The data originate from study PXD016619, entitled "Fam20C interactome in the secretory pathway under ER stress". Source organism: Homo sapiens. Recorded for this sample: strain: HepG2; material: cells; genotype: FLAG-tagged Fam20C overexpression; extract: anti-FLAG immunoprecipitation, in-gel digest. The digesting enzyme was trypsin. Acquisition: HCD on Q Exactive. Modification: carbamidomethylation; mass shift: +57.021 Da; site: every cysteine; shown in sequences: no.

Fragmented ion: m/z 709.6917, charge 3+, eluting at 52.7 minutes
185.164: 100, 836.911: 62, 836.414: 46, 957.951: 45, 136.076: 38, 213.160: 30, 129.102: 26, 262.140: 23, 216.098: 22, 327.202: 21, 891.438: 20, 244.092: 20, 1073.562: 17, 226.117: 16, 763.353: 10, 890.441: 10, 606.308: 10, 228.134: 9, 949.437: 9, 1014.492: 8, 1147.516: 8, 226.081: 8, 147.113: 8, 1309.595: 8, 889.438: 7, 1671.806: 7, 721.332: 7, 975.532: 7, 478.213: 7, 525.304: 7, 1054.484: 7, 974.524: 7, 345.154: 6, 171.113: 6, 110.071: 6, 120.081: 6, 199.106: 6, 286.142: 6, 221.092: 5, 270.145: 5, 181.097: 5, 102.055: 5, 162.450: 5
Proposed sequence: not identified